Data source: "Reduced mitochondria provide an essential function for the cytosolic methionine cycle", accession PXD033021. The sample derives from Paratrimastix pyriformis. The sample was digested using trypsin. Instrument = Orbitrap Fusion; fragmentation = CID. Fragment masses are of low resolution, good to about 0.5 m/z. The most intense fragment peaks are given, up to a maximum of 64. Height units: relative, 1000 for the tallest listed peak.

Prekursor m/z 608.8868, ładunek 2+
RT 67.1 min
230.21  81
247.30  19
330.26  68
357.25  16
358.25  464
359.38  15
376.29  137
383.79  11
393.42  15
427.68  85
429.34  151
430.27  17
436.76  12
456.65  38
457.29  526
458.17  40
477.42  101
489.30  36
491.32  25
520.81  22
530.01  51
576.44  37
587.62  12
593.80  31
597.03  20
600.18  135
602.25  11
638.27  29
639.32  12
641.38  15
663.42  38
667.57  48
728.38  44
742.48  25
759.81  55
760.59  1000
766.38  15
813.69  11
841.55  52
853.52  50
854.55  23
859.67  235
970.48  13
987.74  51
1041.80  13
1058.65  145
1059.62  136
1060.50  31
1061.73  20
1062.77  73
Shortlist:
1. [TMT6plex]-QVPSSIK[TMT6plex] | very strong
Modified residues: a TMT 6/10/11-plex tag on the N-terminus and a TMT 6/10/11-plex tag on K7 | Elemental formula: C49[13C]8H99N11[15N]2O15 | Calculated monoisotopic mass: 1215.7593 Da | Precursor mass error: -0.2 ppm | Bond coverage: 6 of 6 | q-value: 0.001 | Taxon: Paratrimastix pyriformis | Order taken from the database: none
Identified fragments: 330.26 -> a1, 358.25 -> b1, 359.38 -> b1 isotope, 376.29 -> y1, 429.34 -> a2, 457.29 -> b2, 458.17 -> b2 isotope, 489.30 -> y2, 576.44 -> y3, 600.18 -> precursor-H2O++, 641.38 -> b4, 663.42 -> y4, 728.38 -> b5, 742.48 -> y5-H2O, 760.59 -> y5, 859.67 -> y6